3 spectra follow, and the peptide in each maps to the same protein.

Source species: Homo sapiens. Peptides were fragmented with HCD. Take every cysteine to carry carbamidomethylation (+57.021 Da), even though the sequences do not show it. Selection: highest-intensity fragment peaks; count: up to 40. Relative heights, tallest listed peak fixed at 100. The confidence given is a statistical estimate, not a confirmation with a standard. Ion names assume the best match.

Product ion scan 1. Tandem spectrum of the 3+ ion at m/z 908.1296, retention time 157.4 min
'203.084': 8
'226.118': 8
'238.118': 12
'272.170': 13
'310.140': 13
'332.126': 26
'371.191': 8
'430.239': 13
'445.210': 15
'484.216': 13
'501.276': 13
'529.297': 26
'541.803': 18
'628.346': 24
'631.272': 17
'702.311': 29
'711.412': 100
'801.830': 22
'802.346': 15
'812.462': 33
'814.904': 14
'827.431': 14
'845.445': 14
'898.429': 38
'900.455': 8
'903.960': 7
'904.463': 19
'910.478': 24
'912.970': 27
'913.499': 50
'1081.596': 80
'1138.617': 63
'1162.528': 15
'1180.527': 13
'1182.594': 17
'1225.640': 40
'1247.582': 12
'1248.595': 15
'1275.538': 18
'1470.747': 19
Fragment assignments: 203.08 b2, 226.12 int(GPA), 272.17 y2, 332.13 b3, 371.19 int(AELG), 430.24 y4, 445.21 b4, 484.22 b5-H2O, 501.28 y5, 631.27 b6, 702.31 b7, 711.41 y7, 812.46 y8, 898.43 b9, 903.96 y20-H2O++, 904.46 y20-NH3++, 912.97 y20++, 913.50 y9, 1081.60 y11, 1138.62 y12, 1225.64 y13, 1470.75 y16
Candidates: {"MAELGEAPVPASVGSTSGPATTPLASAPR": 0.99}

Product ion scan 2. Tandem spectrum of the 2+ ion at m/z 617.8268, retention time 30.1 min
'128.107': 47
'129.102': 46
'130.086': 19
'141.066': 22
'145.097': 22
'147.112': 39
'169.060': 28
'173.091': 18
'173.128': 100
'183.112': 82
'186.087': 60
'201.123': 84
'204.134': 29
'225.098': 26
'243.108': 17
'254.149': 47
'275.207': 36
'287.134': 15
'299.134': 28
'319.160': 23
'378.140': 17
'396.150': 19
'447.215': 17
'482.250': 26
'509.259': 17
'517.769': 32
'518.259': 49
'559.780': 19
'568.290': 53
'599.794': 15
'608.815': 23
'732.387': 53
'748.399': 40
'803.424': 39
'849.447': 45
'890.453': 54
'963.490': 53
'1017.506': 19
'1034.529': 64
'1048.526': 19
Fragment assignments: 129.10 y1-H2O, 130.09 y1-NH3, 145.10 int(TA-CO), 147.11 y1, 173.09 int(TA), 173.13 a2, 183.11 b2-H2O, 186.09 int(AN), 201.12 b2, 254.15 b3-H2O, 275.21 y2, 287.13 int(TAN), 482.25 y8++, 509.26 y9-NH3++, 517.77 y9++, 559.78 y10-NH3++, 568.29 y10++, 608.82 p-H2O++, 748.40 y6, 849.45 y7, 963.49 y8, 1017.51 y9-NH3, 1034.53 y9
Candidates: {"VTANTMENVKK": 0.99}

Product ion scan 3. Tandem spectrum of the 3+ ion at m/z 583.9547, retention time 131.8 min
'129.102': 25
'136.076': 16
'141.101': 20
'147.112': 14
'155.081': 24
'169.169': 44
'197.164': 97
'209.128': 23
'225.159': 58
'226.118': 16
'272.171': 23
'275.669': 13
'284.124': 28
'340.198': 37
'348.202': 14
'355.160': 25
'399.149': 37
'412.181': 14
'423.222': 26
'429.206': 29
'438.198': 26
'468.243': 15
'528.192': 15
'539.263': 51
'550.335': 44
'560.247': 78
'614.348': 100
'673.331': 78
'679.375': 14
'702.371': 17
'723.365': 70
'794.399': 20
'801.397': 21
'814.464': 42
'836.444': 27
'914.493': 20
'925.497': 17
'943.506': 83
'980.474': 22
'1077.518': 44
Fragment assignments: 226.12 b2-H2O, 275.67 y5++, 284.12 b3-NH3, 340.20 y3, 348.20 int(PLH), 399.15 int(PGED), 412.18 b4-NH3, 429.21 b4, 528.19 int(PGEDE), 539.26 y10++, 550.34 y5, 560.25 b5, 673.33 b6, 679.38 y6, 794.40 y7, 980.47 y9, 1077.52 y10
Candidates: {"KDGQMLPGEDEPLHAL": 0.99}

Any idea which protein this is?
Splicing factor 1 (SF1, Q15637).

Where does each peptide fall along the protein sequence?
KDGQMLPGEDEPLHAL (191-206), VTANTMENVKK (207-217), MAELGEAPVPASVGSTSGPATTPLASAPR (317-345).

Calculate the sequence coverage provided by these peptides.
They cover 56 of 639 residues (9%).